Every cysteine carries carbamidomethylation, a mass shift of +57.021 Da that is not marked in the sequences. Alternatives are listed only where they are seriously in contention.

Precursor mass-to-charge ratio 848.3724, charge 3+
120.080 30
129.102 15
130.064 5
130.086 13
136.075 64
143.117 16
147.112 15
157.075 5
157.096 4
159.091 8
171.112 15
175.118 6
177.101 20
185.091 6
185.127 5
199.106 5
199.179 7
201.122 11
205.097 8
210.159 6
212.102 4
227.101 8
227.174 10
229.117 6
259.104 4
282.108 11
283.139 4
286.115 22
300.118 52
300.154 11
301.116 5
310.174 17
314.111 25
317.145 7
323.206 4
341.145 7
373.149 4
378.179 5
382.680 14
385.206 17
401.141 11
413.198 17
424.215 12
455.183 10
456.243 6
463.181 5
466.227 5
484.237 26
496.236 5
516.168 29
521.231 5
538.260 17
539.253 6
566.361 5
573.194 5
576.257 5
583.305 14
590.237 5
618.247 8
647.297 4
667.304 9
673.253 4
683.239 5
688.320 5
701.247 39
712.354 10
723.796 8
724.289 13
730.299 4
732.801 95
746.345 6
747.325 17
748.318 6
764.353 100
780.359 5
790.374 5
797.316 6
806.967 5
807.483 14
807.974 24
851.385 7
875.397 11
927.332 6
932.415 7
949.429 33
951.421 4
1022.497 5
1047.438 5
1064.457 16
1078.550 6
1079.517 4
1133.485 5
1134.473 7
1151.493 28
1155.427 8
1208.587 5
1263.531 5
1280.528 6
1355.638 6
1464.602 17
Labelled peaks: 147.112 (y1) | 310.174 (y2) | 424.215 (y3) | 538.260 (y4) | 667.304 (y5) | 764.353 (y6) | 382.680 (y6++) | 949.429 (y8) | 1133.485 (y10) | 205.097 (b2) | 780.359 (b7) | 129.102 (y1-H2O) | 130.086 (y1-NH3) | 521.231 (y4-NH3) | 746.345 (y6-H2O) | 747.325 (y6-NH3) | 875.397 (y7-NH3) | 932.415 (y8-NH3) | 177.101 (a2) | 282.108 (int(PSD-H2O)) | 283.139 (int(GQP)) | 300.118 (int(PSD)) | 341.145 (int(PEN)) | 413.198 (int(PSDI)) | 455.183 (int(PENN)) | 463.181 (int(YPSD)) | 618.247 (int(PENNY)) | 120.080 (Imm-F) | 136.075 (Imm-Y) | 159.091 (Imm-W)
Leading candidate: GFYPSDISVEWESN(-nh3)GQPENNYK
Posterior probability: 0.65
Close rivals: GFYPSDISVEWESNGQ(-nh3)PENNYK (0.10)

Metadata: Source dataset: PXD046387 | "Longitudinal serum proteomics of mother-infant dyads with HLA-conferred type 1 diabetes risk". The specimen is from Homo sapiens. Sample details: material: cord blood serum; clinical group: HLA-conferred type 1 diabetes risk; time: birth. Protease used: trypsin. Instrument: Q Exactive HF (fragmentation by HCD).